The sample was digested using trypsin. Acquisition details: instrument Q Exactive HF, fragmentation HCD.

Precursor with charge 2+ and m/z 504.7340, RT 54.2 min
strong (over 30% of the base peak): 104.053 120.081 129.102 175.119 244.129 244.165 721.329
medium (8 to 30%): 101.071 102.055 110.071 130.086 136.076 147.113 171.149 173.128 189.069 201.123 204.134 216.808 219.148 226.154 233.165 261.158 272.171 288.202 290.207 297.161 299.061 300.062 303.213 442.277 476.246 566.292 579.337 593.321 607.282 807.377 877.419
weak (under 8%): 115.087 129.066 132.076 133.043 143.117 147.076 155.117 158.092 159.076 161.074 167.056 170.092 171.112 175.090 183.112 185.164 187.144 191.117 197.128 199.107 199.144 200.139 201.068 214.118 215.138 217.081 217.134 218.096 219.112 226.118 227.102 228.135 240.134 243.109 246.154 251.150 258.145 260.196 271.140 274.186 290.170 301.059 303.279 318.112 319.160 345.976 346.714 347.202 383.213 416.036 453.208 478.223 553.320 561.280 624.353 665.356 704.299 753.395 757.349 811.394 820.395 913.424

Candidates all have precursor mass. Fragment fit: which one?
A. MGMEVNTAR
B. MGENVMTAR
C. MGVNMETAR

C = MGVNMETAR.

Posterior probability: 0.99
Marked peaks:
102.06 Imm-E
104.05 Imm-M
158.09 y_1-NH3
161.07 a_2
175.12 y_1
189.07 b_2
246.15 y_2
271.14 internal-GVN
347.20 y_3
476.25 y_4
607.28 y_5
704.30 y_6-NH3
721.33 y_6
820.40 y_7
877.42 y_8